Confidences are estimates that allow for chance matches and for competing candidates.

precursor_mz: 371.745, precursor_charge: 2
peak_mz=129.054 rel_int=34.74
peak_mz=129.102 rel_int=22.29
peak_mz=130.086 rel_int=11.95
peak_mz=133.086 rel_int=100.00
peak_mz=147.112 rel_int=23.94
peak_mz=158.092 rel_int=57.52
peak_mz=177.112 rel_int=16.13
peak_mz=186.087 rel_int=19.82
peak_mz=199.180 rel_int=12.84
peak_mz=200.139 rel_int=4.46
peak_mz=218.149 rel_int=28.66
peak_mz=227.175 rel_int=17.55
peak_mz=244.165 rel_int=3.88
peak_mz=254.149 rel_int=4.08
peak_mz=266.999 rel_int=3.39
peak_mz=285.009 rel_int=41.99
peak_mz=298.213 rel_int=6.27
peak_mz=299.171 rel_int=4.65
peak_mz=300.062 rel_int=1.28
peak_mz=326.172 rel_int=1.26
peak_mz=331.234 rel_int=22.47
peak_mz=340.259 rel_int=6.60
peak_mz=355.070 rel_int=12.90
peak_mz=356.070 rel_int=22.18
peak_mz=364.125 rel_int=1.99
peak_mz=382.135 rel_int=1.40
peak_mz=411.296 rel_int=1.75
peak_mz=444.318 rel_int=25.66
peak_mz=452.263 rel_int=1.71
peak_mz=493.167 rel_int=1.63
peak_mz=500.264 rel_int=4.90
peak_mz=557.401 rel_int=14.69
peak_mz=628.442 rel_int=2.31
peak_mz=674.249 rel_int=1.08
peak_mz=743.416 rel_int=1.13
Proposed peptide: QGLLAIK
Chance of being right: 40%
Other contenders: QGLLALK, probability 40%; none of these, probability 20%
Neutral mass: 741.475 Da
Matched peaks (top candidate): a2 at 158.092, y4 at 444.318, y1 at 147.112, y3 at 331.234, y1-18 at 129.102, b2 at 186.087, y5 at 557.401, y1-17 at 130.086, internal LLA at 298.213, b3 at 299.171, internal LLAI at 411.296

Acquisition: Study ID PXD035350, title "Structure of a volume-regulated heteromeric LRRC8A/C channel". The study covers Homo sapiens and Mus musculus. The sample was digested using trypsin. Acquired on Orbitrap Exploris 480.